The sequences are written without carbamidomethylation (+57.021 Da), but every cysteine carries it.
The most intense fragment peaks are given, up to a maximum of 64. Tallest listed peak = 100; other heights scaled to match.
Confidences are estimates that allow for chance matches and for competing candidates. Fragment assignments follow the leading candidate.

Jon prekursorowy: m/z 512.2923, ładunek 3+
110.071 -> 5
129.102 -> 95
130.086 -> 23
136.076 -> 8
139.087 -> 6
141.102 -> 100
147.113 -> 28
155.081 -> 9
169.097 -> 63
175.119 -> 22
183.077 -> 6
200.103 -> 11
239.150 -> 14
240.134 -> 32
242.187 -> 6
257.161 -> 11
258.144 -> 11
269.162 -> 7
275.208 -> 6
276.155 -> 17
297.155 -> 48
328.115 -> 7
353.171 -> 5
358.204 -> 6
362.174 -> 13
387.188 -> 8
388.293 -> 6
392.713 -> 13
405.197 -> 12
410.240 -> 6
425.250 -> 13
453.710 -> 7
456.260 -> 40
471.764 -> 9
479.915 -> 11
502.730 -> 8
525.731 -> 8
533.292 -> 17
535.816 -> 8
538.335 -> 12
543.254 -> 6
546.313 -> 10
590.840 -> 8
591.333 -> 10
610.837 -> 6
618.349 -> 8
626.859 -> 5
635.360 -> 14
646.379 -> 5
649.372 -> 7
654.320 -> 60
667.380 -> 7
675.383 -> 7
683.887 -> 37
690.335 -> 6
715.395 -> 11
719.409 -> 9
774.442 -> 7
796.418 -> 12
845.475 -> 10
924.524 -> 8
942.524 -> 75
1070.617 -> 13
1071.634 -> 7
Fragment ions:
y1 147.113
y2 276.155
y3 405.197
y4 533.292
y5 646.379
y6 774.442
y7 845.475
y8 942.524
y8 2+ 471.764
y9 1070.617
y9 2+ 535.816
y11 2+ 635.360
y12 2+ 683.887
y12 3+ 456.260
y13 2+ 719.409
b2 169.097
y1-H2O 129.102
y1-NH3 130.086
y2-H2O 258.144
y3-H2O 387.188
y10-H2O 2+ 590.840
y10-NH3 2+ 591.333
a2 141.102
int AQ 200.103
int APA 240.134
int LK 242.187
int QK 257.161
int PAQ 297.155
int PAQL 410.240
int PAQK 425.250
int PAQLK 538.335
int PAQLKE 667.380
First choice: PAPAQKPAQLKEEK
Probability correct: 99%
PTMs: none
Elemental formula: C68H115N19O21
Calculated mass: 1533.8515 Da
Bonds covered: 12 of 13
Neutral mass: 1533.855 Da
Stretches of unproven order: A4-Q5

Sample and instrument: The sample analysed here came from Homo sapiens. The sample: clinical group: histologically normal; time: adult; material: CD8+ T cells; extract: SDS-PAGE gel protein fractionation; method: gel fractionation, LTQ Orbitrap Elite; fraction: 08. Proteins were subjected to digestion with trypsin. MS2 fragmentation method: HCD.